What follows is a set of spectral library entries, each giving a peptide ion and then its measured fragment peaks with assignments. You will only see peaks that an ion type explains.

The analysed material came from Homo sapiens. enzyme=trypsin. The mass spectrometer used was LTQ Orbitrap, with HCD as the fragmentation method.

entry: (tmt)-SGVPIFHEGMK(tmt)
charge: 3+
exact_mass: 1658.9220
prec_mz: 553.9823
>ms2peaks
110.071 100 immonium H
120.081 38 immonium F
183.149 7 int(PI-CO)
211.144 3 int(PI)
230.170 38 tag ion
239.114 5 int(HE-CO)
257.140 3 int(FH-CO)
267.109 5 int(HE)
285.135 6 int(FH)
374.224 14 b(2)
376.276 25 y(1)
415.724 5 y(5)(2+)
445.298 19 a(3)
473.293 76 b(3)
507.317 6 y(2)
564.338 31 y(3)
570.341 7 b(4)
655.435 14 a(5)
675.371 5 y(4)-H2O
683.430 30 b(5)
693.380 26 y(4)
Posterior probability: 0.99

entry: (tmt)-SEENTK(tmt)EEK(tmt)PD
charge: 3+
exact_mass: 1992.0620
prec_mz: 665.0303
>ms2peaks
230.170 100 tag ion
231.098 11 y(2)
289.207 5 a(1)
317.201 9 b(1)
418.251 7 a(2)
446.246 9 b(2)
575.287 8 b(3)
638.843 9 b(7)(2+)
659.359 9 precursor-NH3(3+)
689.334 8 b(4)
703.365 15 b(8)(2+)
717.398 8 y(4)
846.441 8 y(5)
Posterior probability: 0.99

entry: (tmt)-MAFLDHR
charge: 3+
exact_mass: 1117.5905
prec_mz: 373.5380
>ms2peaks
110.071 26 immonium H
112.087 4 immonium R-NH3
120.081 100 immonium F
156.593 8 y(2)(2+)
158.093 5 y(1)-NH3
175.119 43 y(1)
230.170 48 tag ion
253.093 7 int(DH)
294.167 5 y(2)-H2O
295.152 6 y(2)-NH3
312.178 78 y(2)
333.216 14 a(1)
361.211 49 b(1)
404.253 19 a(2)
427.206 8 y(3)
432.248 70 b(2)
551.321 13 a(3)
579.316 14 b(3)
Posterior probability: 0.98